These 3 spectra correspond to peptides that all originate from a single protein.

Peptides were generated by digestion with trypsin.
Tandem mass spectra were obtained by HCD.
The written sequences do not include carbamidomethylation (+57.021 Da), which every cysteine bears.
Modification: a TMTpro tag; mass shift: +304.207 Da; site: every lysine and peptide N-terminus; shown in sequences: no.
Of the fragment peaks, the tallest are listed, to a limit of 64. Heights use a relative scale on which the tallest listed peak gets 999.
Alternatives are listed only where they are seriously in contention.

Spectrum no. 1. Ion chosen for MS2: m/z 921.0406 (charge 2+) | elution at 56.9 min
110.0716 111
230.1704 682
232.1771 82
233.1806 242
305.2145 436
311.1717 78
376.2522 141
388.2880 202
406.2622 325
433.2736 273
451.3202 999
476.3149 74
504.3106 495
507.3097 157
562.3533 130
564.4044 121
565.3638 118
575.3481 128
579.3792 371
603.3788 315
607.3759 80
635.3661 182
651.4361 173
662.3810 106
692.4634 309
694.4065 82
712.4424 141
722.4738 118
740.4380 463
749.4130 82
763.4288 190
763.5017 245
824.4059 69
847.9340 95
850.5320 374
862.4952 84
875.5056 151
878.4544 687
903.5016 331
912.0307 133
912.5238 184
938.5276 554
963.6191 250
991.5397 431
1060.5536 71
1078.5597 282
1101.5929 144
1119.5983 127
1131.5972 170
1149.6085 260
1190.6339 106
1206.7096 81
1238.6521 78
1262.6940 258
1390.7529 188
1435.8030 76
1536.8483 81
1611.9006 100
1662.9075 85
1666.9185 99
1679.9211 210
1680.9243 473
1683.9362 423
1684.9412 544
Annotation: {"y1": 451.32, "y2": 579.38, "y3": 692.46, "y4": 763.50, "y5": 850.53, "y6": 963.62, "y8": 1206.71, "y10": 1435.80, "b1": 406.26, "b2": 507.31, "b3": 635.37, "b4": 763.43, "b5": 878.45, "b6": 991.54, "b8": 1149.61, "b9": 1262.69, "b10": 1390.75, "y2-NH3": 562.35, "b7-H2O": 1060.55, "b8-H2O": 1131.60, "a3": 607.38, "precursor-H2O 2+": 912.03, "precursor-NH3 2+": 912.52, "tag ion": 305.21}
Top candidate: TTQQDLSALQK
How sure: very high, 99%

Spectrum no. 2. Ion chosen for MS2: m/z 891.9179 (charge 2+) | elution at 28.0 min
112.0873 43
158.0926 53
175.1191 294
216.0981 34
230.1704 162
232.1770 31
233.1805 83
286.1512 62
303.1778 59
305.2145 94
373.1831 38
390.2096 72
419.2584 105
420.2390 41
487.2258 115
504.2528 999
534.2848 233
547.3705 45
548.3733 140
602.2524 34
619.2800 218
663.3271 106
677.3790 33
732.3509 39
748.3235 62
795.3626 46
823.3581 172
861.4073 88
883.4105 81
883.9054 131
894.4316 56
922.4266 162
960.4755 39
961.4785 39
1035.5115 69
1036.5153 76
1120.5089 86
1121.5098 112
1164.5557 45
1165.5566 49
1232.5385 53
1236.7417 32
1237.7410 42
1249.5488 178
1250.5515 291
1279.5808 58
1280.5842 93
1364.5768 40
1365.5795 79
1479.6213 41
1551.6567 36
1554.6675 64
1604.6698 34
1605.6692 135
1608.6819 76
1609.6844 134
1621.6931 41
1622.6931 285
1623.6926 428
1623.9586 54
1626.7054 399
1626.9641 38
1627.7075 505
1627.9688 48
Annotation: {"y1": 175.12, "y2": 303.18, "y3": 390.21, "y4": 504.25, "y5": 619.28, "y6": 748.32, "y7": 861.41, "y8": 960.48, "y9": 1120.51, "y10": 1249.55, "y11": 1364.58, "b1": 419.26, "b2": 534.28, "b3": 663.33, "b4": 823.36, "b5": 922.43, "b6": 1035.51, "b7": 1164.56, "b8": 1279.58, "y1-NH3": 158.09, "y2-NH3": 286.15, "y3-NH3": 373.18, "y4-NH3": 487.23, "y5-NH3": 602.25, "a4": 795.36, "a5": 894.43, "precursor-NH3 2+": 883.41, "internal-SQ": 216.10, "immonium R-NH3": 112.09, "tag ion": 305.21, "precursor-NH3 2+ isotope": 883.91, "y8 isotope": 961.48, "b6 isotope": 1036.52, "y9 isotope": 1121.51, "b7 isotope": 1165.56}
Top candidate: NDECVLEDNSQR
How sure: very high, 99%

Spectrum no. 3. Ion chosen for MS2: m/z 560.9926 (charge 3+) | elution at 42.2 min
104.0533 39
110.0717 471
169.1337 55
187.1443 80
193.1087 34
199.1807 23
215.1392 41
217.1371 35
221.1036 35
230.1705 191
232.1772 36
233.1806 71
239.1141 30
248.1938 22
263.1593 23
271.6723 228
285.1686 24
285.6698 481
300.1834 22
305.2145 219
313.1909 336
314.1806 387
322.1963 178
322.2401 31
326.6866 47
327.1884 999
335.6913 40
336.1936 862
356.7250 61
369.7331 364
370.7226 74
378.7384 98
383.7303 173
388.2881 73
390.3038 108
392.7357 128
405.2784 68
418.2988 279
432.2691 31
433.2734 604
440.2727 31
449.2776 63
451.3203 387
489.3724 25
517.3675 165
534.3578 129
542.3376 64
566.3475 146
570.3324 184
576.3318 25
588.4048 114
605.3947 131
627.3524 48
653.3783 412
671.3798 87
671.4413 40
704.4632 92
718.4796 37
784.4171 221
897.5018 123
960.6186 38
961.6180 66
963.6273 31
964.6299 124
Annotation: {"y1": 451.32, "y2": 566.35, "y3": 653.38, "y4": 784.42, "y5": 897.50, "b1": 433.27, "b2": 570.33, "b2 2+": 285.67, "b3": 671.38, "b3 2+": 336.19, "b4 2+": 392.74, "b5 2+": 449.28, "b4-H2O 2+": 383.73, "b5-H2O 2+": 440.27, "a1": 405.28, "a2": 542.34, "internal-TI-CO": 187.14, "internal-TI": 215.14, "internal-HT-H2O": 221.10, "internal-HT": 239.11, "immonium M": 104.05, "immonium H": 110.07, "tag ion": 305.21}
Top candidate: QHTILMSDK
How sure: very high, 99%

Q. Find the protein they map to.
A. Microtubule-actin cross-linking factor 1, isoforms 1/2/3/4/5 (MACF1, Q9UPN3, Homo sapiens).